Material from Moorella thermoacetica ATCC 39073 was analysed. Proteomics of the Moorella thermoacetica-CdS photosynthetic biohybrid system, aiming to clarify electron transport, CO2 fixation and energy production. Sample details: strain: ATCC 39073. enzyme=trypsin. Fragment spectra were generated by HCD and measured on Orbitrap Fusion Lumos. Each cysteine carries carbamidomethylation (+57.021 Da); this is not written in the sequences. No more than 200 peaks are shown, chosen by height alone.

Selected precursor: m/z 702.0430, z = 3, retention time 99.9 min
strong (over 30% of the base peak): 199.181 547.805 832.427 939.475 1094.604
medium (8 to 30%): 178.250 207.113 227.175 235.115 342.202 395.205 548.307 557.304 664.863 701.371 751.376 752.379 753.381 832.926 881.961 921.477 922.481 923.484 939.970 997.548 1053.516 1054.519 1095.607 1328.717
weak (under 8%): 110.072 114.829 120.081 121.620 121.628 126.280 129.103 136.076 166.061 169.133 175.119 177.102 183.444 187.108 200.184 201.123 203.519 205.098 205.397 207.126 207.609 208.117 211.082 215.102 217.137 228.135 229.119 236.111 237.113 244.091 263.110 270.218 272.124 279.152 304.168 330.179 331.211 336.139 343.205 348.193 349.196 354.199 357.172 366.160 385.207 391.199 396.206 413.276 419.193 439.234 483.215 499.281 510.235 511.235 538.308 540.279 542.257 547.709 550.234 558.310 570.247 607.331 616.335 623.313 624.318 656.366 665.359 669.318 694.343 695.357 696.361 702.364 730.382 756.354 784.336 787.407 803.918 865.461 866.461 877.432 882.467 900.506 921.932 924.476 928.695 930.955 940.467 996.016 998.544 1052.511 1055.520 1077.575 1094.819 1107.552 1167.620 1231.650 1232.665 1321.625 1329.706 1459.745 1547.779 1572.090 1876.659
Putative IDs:
* LLDVGFMPHPPIMVPEVGR - 0.99
PTMs: none; Calculated monoisotopic mass: 2103.1009 Da; Mass error: +3.0 ppm; Share of listed intensity explained: 61%; Backbone bonds with an ion: 15 of 18; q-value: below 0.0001; Residues the ladder does not order: M13-V14, P15-E16, V17-G18
Ions assigned: 1094.604 y10+, 547.805 y10++, 199.181 a2+, 939.475 y17++, 832.427 y15++, 342.202 b3+, 1328.717 y12+, 881.961 y16++, 997.548 y9+, 227.175 b2+, 1095.607 y10+ isotope, 557.304 y5+, 664.863 y12++, 939.970 y17++ isotope, 548.307 y10++ isotope, 832.926 y15++ isotope, 787.407 y7+, 175.119 y1+, 187.108 int. DV-CO, 331.211 y3+, 996.016 y18++, 616.335 y11++, 730.382 y13++, 272.124 int. DVG, 882.467 y16++ isotope, 803.918 y14++, 419.193 int. DVGF, 607.331 y11-H2O++, 120.081 immonium F, 304.168 int. VGF, 998.544 y9+ isotope, 366.160 int. MPH, 110.072 immonium H, 499.281 y9++, 538.308 int. PPIMV, 665.359 y12++ isotope, 229.119 int. LD, 1077.575 y10-NH3+, 201.123 int. LD-CO, 930.955 y17-NH3++, 215.102 int. DV, 900.506 y8+, 1459.745 y13+, 205.098 int. GF, 940.467 y17++ 2nd isotope, 540.279 y5-NH3+, 385.207 y7-H2O++, 558.310 y5+ isotope, 279.152 y5++, 336.139 int. GFM, 200.184 a2+ isotope, 343.205 b3+ isotope, 177.102 int. GF-CO